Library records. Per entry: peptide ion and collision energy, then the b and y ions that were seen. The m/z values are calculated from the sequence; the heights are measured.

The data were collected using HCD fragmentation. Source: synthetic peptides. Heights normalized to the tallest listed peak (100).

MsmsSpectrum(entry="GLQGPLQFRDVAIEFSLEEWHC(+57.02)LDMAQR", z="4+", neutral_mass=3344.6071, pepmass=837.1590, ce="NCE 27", ions=[(171.113,37,"b2"),(175.119,29,"y1"),(299.171,20,"b3"),(356.193,12,"b4"),(374.215,10,"y3"),(505.255,22,"y4"),(515.732,6,"y8++"),(606.330,6,"b11++"),(608.771,18,"y9++"),(641.849,12,"b12++"),(673.292,4,"y10++"),(733.366,10,"y6"),(737.814,10,"y11++"),(794.356,14,"y12++"),(818.413,4,"b21+++"),(879.962,4,"b16++"),(884.749,6,"y21+++"),(893.397,20,"y7"),(909.451,6,"b23+++"),(911.406,37,"y14++"),(927.435,10,"y22+++"),(975.927,20,"y15++"),(997.481,33,"y24+++"),(1016.488,100,"y25+++"),(1030.456,14,"y8"),(1032.469,20,"y16++"),(1059.174,35,"y26+++"),(1067.988,12,"y17++"),(1211.653,6,"b11"),(1216.535,4,"y9")])

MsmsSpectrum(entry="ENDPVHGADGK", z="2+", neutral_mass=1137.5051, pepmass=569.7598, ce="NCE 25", ions=[(147.113,16,"y1"),(204.134,100,"y2"),(244.093,12,"b2"),(319.161,10,"y3"),(359.120,27,"b3"),(390.704,53,"y8++"),(447.220,35,"y5"),(448.217,21,"y9++"),(505.239,15,"y10++"),(584.279,25,"y6"),(692.300,11,"b6"),(780.400,74,"y8"),(895.427,26,"y9"),(935.385,50,"b9")])

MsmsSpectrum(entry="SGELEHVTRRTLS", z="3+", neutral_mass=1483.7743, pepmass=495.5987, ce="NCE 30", ions=[(106.050,2,"y1"),(110.071,2,"imm(H)"),(145.061,23,"b2"),(274.103,20,"b3"),(367.219,2,"y6++"),(387.187,2,"b4"),(416.754,4,"y7++"),(476.283,2,"y4"),(485.283,29,"y8++"),(549.804,55,"y9++"),(606.346,100,"y10++"),(670.868,63,"y11++"),(690.373,7,"b12++"),(699.378,76,"y12++")])

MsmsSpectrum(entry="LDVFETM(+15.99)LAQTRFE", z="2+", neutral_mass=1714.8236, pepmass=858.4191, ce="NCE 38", ions=[(148.060,6,"y1"),(229.118,100,"b2"),(295.129,15,"y2"),(328.187,50,"b3"),(451.230,28,"y3"),(475.255,5,"b4"),(552.278,50,"y4"),(604.298,3,"b5"),(680.336,49,"y5"),(705.345,2,"b6"),(751.373,93,"y6"),(864.457,70,"y7"),(1011.493,15,"y8"),(1112.541,24,"y9"),(1241.583,14,"y10"),(1388.651,6,"y11")])

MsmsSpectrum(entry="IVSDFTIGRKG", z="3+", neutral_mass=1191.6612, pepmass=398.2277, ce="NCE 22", ions=[(213.160,8,"b2"),(316.198,1,"y6++"),(389.732,10,"y7++"),(417.257,7,"y4"),(447.246,4,"y8++"),(490.762,100,"y9++"),(530.341,6,"y5"),(540.296,46,"y10++"),(631.389,5,"y6"),(778.457,2,"y7")])

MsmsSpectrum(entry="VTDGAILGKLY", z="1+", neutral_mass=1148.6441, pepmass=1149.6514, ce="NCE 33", ions=[(201.123,5,"b2"),(295.165,10,"y2"),(316.150,5,"b3"),(373.172,6,"b4"),(423.260,34,"y3"),(444.209,100,"b5"),(480.282,50,"y4"),(557.293,84,"b6"),(593.366,46,"y5"),(670.377,29,"b7"),(706.450,9,"y6"),(727.398,16,"b8"),(834.508,12,"y8"),(855.493,21,"b9"),(949.535,4,"y9"),(968.578,79,"b10"),(1050.583,3,"y10")])

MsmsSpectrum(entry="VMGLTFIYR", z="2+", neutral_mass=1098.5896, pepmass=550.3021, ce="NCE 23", ions=[(175.119,2,"y1"),(231.116,29,"b2"),(288.138,13,"b3"),(338.182,4,"y2"),(401.222,8,"b4"),(451.266,4,"y3"),(500.768,11,"y8++"),(502.269,3,"b5"),(598.335,13,"y4"),(649.338,1,"b6"),(699.382,37,"y5"),(812.466,6,"y6"),(869.488,100,"y7"),(1000.528,13,"y8")])

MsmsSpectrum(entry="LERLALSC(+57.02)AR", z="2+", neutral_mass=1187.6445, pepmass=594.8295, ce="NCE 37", ions=[(175.119,100,"y1"),(243.134,33,"b2"),(246.156,10,"y2"),(399.235,29,"b3"),(406.187,7,"y3"),(473.766,70,"y8++"),(493.219,40,"y4"),(512.319,5,"b4"),(538.287,13,"y9++"),(583.356,20,"b5"),(677.340,77,"y6"),(696.440,22,"b6"),(783.472,24,"b7"),(790.424,83,"y7"),(943.503,14,"b8"),(1014.540,9,"b9")])

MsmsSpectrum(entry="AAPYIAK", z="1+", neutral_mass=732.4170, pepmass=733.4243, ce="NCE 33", ions=[(143.081,1,"b2"),(147.113,11,"y1"),(218.150,23,"y2"),(240.134,30,"b3"),(331.234,40,"y3"),(403.198,48,"b4"),(494.297,9,"y4"),(516.282,27,"b5"),(587.319,10,"b6"),(591.350,100,"y5"),(662.387,7,"y6")])

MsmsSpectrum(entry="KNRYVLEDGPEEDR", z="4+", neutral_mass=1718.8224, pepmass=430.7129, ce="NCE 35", ions=[(175.119,81,"y1"),(281.658,3,"b4++"),(290.146,61,"y2"),(323.146,36,"y5++"),(331.193,15,"b5++"),(387.735,33,"b6++"),(399.246,4,"b3"),(419.188,100,"y3"),(452.256,48,"b7++"),(509.769,34,"b8++"),(538.280,42,"b9++"),(548.231,97,"y4"),(562.310,6,"b4"),(586.807,1,"b10++"),(645.284,12,"y5"),(661.378,19,"b5"),(774.462,9,"b6"),(903.505,7,"b7"),(1075.553,1,"b9")])

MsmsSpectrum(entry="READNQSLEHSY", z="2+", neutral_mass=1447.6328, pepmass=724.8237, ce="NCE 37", ions=[(182.081,10,"y1"),(269.113,14,"y2"),(286.151,6,"b2"),(357.188,8,"b3"),(357.662,11,"b6++"),(401.178,13,"b7++"),(406.172,35,"y3"),(472.215,72,"b4"),(535.215,4,"y4"),(582.252,5,"y10++"),(586.258,17,"b5"),(590.771,22,"b10++"),(634.287,11,"b11++"),(714.317,18,"b6"),(735.331,1,"y6"),(801.349,36,"b7"),(914.433,29,"b8"),(1043.475,100,"b9"),(1180.534,2,"b10")])

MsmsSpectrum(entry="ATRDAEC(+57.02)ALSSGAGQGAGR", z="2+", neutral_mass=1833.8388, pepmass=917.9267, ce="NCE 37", ions=[(173.092,19,"b2"),(175.119,42,"y1"),(232.140,27,"y2"),(329.193,46,"b3"),(360.199,19,"y4"),(444.220,42,"b4"),(545.279,19,"y6"),(616.316,27,"y7"),(644.300,38,"b6"),(673.338,19,"y8"),(760.370,31,"y9"),(766.842,19,"b16++"),(804.331,19,"b7"),(847.402,100,"y10"),(875.368,19,"b8"),(960.486,62,"y11"),(988.452,42,"b9"),(1031.523,58,"y12"),(1075.484,19,"b10"),(1191.553,69,"y13"),(1320.596,38,"y14"),(1347.596,23,"b14"),(1391.633,42,"y15"),(1506.660,19,"y16")])